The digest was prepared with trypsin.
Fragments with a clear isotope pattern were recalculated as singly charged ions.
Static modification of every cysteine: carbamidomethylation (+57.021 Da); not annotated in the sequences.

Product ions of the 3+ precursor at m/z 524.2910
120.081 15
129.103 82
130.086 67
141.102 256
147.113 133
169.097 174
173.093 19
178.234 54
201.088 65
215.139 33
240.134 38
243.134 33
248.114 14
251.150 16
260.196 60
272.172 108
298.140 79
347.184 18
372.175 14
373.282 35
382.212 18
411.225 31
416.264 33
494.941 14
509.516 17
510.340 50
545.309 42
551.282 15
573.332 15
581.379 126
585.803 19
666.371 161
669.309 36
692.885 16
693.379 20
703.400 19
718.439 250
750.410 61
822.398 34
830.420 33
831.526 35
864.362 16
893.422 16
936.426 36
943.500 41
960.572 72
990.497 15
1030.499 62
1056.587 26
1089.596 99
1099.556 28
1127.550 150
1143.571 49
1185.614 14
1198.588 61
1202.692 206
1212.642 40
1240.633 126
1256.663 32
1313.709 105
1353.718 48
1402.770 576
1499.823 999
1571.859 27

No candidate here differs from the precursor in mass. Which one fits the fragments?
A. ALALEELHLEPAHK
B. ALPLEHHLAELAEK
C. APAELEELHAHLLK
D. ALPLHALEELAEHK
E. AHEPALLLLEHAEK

APAELEELHAHLLK, candidate C.

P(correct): 0.99
Interpreted peaks: 129.103 [y1-H2O]; 130.086 [y1-NH3]; 141.102 [a2]; 147.113 [y1]; 169.097 [b2]; 173.093 [int. AE-CO]; 201.088 [int. AE]; 215.139 [int. EL-CO]; 240.134 [b3]; 243.134 [int. EL]; 251.150 [int. LH]; 260.196 [y2]; 298.140 [int. PAE]; 372.175 [int. ELE]; 373.282 [y3]; 411.225 [int. PAEL]; 416.264 [y7++]; 510.340 [y4]; 545.309 [y9++]; 581.379 [y5]; 666.371 [y11++]; 669.309 [int. PAELEE]; 692.885 [y12-H2O++]; 693.379 [y12-NH3++]; 718.439 [y6]; 750.410 [y13++]; 831.526 [y7]; 960.572 [y8]; 990.497 [b9]; 1089.596 [y9]; 1198.588 [b11]; 1202.692 [y10]; 1313.709 [y11-H2O]; 1402.770 [y12]; 1499.823 [y13]